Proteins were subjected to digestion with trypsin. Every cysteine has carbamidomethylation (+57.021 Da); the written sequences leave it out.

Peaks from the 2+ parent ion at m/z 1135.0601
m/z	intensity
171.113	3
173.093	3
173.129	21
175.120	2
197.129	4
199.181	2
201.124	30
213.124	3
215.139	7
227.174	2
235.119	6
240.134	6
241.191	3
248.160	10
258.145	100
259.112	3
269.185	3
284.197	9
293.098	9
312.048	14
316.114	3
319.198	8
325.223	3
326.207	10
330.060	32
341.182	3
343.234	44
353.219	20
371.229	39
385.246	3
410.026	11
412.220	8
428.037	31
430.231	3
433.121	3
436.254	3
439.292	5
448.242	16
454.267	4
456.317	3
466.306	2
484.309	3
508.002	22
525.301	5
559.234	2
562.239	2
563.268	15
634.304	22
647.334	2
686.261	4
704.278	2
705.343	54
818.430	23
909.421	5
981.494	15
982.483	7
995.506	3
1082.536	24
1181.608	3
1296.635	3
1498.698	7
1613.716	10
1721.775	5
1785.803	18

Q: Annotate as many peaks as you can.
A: 171.113 (int(LG)) | 173.093 (int(TA)) | 173.129 (a2) | 197.129 (int(IT-H2O)) | 199.181 (int(LI-CO)) | 201.124 (b2) | 215.139 (int(IT)) | 227.174 (int(LI)) | 240.134 (b3-H2O) | 248.160 (y2) | 258.145 (b3) | 284.197 (int(LGL)) | 316.114 (int(ADE)) | 319.198 (y3) | 343.234 (a4) | 353.219 (b4-H2O) | 371.229 (b4) | 385.246 (int(GLIT)) | 430.231 (y4-H2O) | 433.121 (int(DSDD)) | 448.242 (y4) | 456.317 (a5) | 466.306 (b5-H2O) | 484.309 (b5) | 563.268 (y5) | 634.304 (y6) | 705.343 (y7) | 818.430 (y8) | 981.494 (y9) | 1082.536 (y10) | 1181.608 (y11) | 1296.635 (y12) | 1498.698 (y14) | 1613.716 (y15) | 1785.803 (y17)

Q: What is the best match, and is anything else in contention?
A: {"SLGLITADSDDVTYIAADEATK": "near certain"}

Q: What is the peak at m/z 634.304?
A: m/z: 634.304 | Ion: y6 | Description: the last 6 residues (ADEATK), charge 1+